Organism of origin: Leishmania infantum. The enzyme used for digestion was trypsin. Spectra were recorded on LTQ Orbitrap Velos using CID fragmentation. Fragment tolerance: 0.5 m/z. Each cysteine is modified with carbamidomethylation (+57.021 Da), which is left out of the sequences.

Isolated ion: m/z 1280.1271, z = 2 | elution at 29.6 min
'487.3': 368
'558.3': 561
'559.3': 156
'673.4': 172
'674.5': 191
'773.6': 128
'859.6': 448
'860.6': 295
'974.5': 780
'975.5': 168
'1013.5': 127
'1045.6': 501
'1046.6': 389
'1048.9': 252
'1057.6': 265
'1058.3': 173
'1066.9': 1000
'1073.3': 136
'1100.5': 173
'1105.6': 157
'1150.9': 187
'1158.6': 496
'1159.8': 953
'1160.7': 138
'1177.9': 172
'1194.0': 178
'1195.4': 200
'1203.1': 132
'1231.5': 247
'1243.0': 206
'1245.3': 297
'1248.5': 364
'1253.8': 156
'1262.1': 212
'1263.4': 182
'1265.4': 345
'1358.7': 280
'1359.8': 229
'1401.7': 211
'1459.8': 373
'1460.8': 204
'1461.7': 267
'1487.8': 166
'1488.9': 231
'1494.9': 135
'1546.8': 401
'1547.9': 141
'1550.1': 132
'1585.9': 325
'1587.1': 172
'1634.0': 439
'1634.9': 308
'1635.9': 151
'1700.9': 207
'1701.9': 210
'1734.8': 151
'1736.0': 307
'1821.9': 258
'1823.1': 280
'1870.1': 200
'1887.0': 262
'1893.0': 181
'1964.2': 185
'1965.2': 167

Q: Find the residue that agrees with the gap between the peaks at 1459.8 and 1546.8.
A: Delta = 87.0; match: serine (S) (residue mass 87.0).

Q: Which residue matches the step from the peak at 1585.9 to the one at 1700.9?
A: They sit 115.0 apart, and that matches aspartate (D) (residue mass 115.0).

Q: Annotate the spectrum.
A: y_4 487.3, y_5 558.3, y_5 isotope 559.3, y_6 673.4, y_8 859.6, y_8 isotope 860.6, y_9 974.5, y_9 isotope 975.5, b_11 1013.5, y_10 1045.6, y_10 isotope 1046.6, y_22++ 1066.9, b_12 1100.5, y_11 1158.6, y_23++ 1159.8, y_24++ 1195.4, y_13 1358.7, y_13 isotope 1359.8, b_15 1401.7, y_14 1459.8, y_14 isotope 1460.8, y_15 1546.8, y_15 isotope 1547.9, b_17 1585.9, b_17 isotope 1587.1, y_16 1634.0, y_16 isotope 1634.9, b_18 1700.9, b_18 isotope 1701.9, y_17 1734.8, y_18 1821.9, b_20 1887.0, y_19 1893.0, y_20 1964.2, y_20 isotope 1965.2

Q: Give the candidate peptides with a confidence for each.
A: VAAWPAAASTSSTAELADSVDAPQSR (prob. 99%)

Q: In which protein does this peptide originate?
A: Cupin-like_domain/JmjC_domain_-_hydroxylase_-_putative (LINF_270019900, A0A6L0XHL7), residues 230 to 255.